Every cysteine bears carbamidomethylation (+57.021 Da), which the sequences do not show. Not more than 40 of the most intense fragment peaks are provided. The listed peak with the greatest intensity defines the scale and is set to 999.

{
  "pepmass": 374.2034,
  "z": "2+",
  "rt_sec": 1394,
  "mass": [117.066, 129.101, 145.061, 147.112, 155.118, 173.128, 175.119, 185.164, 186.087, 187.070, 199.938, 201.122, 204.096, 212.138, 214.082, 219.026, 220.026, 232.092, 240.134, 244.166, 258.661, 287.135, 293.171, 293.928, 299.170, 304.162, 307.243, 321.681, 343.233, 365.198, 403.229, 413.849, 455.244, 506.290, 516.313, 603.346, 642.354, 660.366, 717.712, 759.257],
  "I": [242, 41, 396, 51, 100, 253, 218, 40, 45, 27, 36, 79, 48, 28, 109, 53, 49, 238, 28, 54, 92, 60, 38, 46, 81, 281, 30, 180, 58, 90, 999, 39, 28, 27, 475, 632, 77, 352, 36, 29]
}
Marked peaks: y(1) +R (175.12), y(3) +LD (403.23), y(4) +I (516.31), y(4)²⁺ (258.66), y(5) +S (603.35), b(2) +GS (145.06), b(3) +S (232.09), y(5)-H2O²⁺ (293.17), b(3)-H2O (214.08), a(2) (117.07), a(3) (204.10), parent-H2O²⁺ (365.20), int SI-CO (173.13), int SI (201.12)
Rank 1: GSSILDR
ID confidence: 80%
Neutral mass: 746.392 Da

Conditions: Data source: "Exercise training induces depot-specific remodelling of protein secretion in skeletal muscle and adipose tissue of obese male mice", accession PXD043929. Material from Mus musculus was analysed. Sample details: material: visceral (epididymal) adipose tissue explant secretome; treatment: exercise training; health: obese; medium: EX-CELL 325 PF CHO serum-free medium. Digestion was done with trypsin.